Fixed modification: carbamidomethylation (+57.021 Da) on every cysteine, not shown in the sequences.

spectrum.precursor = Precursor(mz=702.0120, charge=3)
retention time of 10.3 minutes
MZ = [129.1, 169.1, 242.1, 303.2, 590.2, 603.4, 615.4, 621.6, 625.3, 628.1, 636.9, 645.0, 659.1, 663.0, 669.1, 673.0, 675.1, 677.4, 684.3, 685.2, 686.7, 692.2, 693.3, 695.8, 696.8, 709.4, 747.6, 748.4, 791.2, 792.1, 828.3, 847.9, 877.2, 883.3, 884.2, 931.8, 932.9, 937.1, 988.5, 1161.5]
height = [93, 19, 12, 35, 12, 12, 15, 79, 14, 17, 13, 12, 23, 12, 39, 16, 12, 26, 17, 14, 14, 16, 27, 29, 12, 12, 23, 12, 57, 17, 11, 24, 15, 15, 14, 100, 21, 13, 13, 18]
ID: KLPALSGGGGSGSGSSEEQDKR
How sure: 0.90
Modifications: none
Molecular formula: C84H142N28O35
Precursor mass error: -2.4 ppm
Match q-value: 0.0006
From protein: Rho GTPase-activating protein 92B (RhoGAP92B, Q9VDS5)
Position in protein: 48-69
Neutral mass: 2103.014 Da
Stretches of unproven order: S6-S11, G12-E17, E18-D20, K21-R22
Fragment annotation: 303.2: y2, 675.1: y5, 590.2: y11^2+, 791.2: y17^2+, 847.9: y18^2+, 883.3: y19^2+, 931.8: y20^2+, 621.6: y20^3+, 988.5: y21^2+, 242.1: b2

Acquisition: The study covers Drosophila melanogaster and Homo sapiens. Conditions of this sample: strain: S2. Peptides were produced with trypsin as the protease. The measurements were made on Orbitrap Fusion. Fragments were measured at unit resolution, so match them within 0.5 m/z.